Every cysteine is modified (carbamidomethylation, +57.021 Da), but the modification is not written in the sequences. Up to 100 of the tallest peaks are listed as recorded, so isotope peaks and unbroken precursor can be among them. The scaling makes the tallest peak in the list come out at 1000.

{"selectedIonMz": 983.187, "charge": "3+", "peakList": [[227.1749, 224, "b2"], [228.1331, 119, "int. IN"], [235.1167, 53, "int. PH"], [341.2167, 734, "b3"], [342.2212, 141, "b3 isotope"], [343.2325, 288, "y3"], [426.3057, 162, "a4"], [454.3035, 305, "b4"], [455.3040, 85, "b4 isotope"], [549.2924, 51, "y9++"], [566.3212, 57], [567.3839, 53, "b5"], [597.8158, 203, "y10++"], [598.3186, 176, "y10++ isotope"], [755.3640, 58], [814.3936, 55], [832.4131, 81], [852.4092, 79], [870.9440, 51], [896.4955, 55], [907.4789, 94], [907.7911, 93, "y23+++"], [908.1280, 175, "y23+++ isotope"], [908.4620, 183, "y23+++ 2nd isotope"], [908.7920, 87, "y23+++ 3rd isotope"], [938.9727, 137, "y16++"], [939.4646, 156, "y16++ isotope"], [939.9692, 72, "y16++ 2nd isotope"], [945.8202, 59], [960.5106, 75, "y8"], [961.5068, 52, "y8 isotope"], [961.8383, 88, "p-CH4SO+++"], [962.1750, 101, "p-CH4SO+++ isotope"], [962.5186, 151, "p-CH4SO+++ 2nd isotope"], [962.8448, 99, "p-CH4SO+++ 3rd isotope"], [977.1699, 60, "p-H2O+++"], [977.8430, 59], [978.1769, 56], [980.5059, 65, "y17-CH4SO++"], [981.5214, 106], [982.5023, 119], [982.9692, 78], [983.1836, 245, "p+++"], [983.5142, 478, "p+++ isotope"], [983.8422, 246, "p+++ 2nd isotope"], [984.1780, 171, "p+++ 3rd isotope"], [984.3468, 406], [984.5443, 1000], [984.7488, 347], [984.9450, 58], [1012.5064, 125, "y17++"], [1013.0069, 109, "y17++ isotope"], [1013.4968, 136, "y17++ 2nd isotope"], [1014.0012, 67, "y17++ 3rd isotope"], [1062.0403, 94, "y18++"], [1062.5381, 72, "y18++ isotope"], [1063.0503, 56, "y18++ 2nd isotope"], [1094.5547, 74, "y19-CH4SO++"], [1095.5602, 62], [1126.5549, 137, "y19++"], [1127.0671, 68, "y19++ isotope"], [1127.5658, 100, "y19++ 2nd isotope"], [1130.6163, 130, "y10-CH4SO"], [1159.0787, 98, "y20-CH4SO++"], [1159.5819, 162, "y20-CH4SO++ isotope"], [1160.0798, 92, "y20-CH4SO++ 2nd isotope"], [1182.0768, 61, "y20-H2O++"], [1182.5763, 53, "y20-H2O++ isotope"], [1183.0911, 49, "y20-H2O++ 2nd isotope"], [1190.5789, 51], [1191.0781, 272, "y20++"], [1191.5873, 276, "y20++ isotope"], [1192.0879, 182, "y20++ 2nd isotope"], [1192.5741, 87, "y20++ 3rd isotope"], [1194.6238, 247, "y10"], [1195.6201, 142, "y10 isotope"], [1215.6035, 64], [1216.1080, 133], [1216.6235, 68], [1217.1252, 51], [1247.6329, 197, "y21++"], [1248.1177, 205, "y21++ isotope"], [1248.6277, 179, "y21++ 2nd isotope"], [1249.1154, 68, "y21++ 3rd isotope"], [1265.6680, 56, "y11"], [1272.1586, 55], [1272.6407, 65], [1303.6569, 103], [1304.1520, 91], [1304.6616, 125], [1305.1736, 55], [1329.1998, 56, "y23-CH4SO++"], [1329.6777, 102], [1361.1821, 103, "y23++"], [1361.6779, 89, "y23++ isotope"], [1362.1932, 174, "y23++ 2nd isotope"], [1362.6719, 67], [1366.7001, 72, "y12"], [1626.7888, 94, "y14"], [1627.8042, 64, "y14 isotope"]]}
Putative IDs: {"LINLLEEVFHLMETAPHTM[Oxidation]IQQPVK": "99%"}
Matched intensity: 71% | Measured neutral mass: 2946.539 Da | Residues the ladder does not order: H10-L11, M12-E13, T18-Q22, P23-K25

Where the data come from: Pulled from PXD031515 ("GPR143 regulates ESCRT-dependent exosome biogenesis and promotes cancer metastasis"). Sample source (organism): Homo sapiens. The study asks how the atypical GPCR GPR143 controls ESCRT-dependent exosome biogenesis and exosome cargo in cancer cells. Proteins from either purified exosomes or GPR143-FLAG immunoprecipitates were separated by SDS gel, sliced and analysed by LC-MS/MS. The runs appear to compare GPR143-overexpressing samples (O) with vector controls (V), two samples each cut into nine gel slices. Mass spectrometer: Q Exactive.